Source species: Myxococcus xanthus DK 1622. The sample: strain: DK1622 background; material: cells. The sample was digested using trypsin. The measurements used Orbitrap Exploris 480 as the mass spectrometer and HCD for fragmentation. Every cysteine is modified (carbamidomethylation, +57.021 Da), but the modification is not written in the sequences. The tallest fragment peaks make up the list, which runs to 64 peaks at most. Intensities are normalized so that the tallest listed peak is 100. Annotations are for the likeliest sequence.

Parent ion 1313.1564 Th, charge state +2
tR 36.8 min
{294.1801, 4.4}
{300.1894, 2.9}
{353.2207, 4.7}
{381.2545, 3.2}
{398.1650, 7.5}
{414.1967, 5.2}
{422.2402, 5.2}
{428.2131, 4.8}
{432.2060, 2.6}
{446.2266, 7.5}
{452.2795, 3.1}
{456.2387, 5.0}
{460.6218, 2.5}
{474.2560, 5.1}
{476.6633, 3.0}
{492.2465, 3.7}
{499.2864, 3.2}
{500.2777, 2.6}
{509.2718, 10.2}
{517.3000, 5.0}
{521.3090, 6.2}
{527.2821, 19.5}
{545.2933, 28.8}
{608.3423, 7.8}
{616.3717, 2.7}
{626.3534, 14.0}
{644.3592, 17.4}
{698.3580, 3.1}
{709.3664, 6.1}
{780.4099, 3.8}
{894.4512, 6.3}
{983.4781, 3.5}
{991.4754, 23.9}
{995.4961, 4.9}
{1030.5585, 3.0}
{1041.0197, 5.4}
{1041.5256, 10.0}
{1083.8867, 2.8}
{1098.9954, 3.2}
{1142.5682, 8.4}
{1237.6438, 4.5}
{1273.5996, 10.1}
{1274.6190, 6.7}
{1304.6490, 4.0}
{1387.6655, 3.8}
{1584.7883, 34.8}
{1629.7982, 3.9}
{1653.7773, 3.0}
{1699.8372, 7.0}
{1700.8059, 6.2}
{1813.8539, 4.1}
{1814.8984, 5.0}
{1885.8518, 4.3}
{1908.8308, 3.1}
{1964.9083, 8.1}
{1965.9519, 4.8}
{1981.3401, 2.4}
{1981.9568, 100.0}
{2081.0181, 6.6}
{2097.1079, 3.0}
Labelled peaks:
294.1801,y2 +FK
422.2402,y3 +Q
521.3090,y4 +V
709.3664,y6 +GM
780.4099,y7 +A
894.4512,y8 +N
995.4961,y9 +T
1142.5682,y10 +F
1273.5996,y11 +M
1584.7883,y14 +PTL
1699.8372,y15 +D
1813.8539,y16 +N
1981.9568,y18 +PA
991.4754,y18^2
2081.0181,y19 +V
1041.0197,y19^2
432.2060,b5
545.2933,b6 +L
644.3592,b7 +V
1041.5256,b11
1964.9083,y18-17
414.1967,b5-18
527.2821,b6-18
626.3534,b7-18
517.3000,a6
1304.6490,precursor-17^2
300.1894,int SLV
398.1650,int PAND
Potential peptides:
1) VASSSLVPANDPTLMFTNAGMVQFK (confidence 99%)
Error: +0.2 ppm
Matched intensity: 73%
Bond coverage: 15 of 24
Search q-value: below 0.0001
Source protein: Alanine--tRNA ligase (alaS, Q1D084)
Protein positions: 26-50
Residues the ladder does not order: V1-S5, P8-A9, P12-L14, G20-M21, F24-K25